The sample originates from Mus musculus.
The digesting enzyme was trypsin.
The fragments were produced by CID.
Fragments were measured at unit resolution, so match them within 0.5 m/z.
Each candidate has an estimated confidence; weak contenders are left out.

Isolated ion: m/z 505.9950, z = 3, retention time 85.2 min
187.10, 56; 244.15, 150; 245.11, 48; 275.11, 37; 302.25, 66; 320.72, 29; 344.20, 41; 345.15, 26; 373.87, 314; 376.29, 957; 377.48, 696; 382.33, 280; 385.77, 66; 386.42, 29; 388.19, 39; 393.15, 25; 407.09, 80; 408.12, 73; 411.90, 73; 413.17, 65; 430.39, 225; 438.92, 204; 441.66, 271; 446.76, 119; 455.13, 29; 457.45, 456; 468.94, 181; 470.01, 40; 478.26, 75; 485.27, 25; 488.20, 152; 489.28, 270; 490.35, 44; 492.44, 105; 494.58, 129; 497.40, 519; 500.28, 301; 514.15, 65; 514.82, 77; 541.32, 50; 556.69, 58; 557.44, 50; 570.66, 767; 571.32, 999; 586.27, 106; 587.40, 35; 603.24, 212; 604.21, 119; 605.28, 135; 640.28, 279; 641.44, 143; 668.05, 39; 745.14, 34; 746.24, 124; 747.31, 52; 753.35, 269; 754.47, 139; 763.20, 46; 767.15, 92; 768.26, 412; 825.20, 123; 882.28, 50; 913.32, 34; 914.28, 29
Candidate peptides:
1) (tmt)-LVVVLC(cam)NLK(tmt) | 99%
Formula: C64[13C]8H128N14[15N]2O16S
Mass error: +0.5 ppm
Explained intensity: 48%
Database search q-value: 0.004
Species: Mus musculus
Precursor neutral mass: 1514.963 Da
Order taken from the database: L1-V3
Fragment ions: 376.29 is y1; 489.28 is y2; 603.24 is y3; 763.20 is y4; 382.33 is y4²⁺; 438.92 is y5²⁺; 488.20 is y6²⁺; 541.32 is b3; 640.28 is b4; 320.72 is b4²⁺; 753.35 is b5; 913.32 is b6; 457.45 is b6²⁺; 514.15 is b7²⁺; 571.32 is b8²⁺; 586.27 is y3-NH3; 746.24 is y4-NH3; 500.28 is prec-H2O³⁺; 490.35 is y2+i; 641.44 is b4+i; 747.31 is y4-NH3+i; 754.47 is b5+i